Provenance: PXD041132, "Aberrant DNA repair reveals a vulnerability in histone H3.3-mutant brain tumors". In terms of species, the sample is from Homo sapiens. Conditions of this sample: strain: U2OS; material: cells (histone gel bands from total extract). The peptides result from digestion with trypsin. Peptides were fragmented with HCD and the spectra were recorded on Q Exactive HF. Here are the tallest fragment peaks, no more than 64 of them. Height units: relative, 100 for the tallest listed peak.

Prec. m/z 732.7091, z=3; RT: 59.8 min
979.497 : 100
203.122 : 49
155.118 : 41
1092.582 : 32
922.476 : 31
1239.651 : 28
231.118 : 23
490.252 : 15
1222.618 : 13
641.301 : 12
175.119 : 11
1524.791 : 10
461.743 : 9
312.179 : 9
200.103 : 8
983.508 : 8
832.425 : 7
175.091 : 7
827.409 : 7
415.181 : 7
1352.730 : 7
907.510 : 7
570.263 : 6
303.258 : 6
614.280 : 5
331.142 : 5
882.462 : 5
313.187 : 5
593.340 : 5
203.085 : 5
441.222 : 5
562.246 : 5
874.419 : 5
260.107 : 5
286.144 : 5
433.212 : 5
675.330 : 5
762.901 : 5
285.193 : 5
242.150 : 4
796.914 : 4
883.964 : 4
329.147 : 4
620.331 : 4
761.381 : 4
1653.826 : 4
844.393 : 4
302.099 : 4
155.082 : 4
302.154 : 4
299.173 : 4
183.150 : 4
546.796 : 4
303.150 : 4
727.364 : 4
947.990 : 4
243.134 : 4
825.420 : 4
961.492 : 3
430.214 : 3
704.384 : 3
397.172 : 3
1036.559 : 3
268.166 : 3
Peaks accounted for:
| m/z | ion |
|---|---|
| 175.119 | y1 +R |
| 312.179 | y2 +H |
| 441.222 | y3 +E |
| 570.263 | y4 +E |
| 641.301 | y5 +A |
| 825.420 | y6 +K(+56.03) |
| 922.476 | y7 +P |
| 461.743 | y7(2+) |
| 979.497 | y8 +G |
| 490.252 | y8(2+) |
| 1092.582 | y9 +I |
| 546.796 | y9(2+) |
| 1239.651 | y10 +F |
| 620.331 | y10(2+) |
| 1352.730 | y11 +I |
| 1524.791 | y13 +GD |
| 762.901 | y13(2+) |
| 1653.826 | y14 +E |
| 883.964 | y15(2+) +L |
| 947.990 | y17(2+) +GA |
| 983.508 | y18(2+) +A |
| 231.118 | b2 +VM |
| 302.154 | b3 +A |
| 430.214 | b5 +GA |
| 844.393 | b9 |
| 961.492 | y8-H2O |
| 1222.618 | y10-NH3 |
| 203.122 | a2 |
| 155.082 | internal GP |
| 175.091 | internal MA-CO |
| 200.103 | internal AGA |
| 203.085 | internal MA |
| 242.150 | internal GAL |
| 243.134 | internal LE |
| 260.107 | internal MAG |
| 268.166 | internal IGP |
| 302.099 | internal EGD |
| 313.187 | internal AGAL |
| 331.142 | internal MAGA |
| 415.181 | internal LEGD |
| 433.212 | internal GDIF |
Possible identities:
#1 VMAGALEGDIFIGPK(+56.03)AEEHR (0.60)
#2 VMAGALEGDLFIGPK(+56.03)AEEHR (0.30)
These differ only by I and L, which have the same mass.
Precursor neutral mass: 2195.105 Da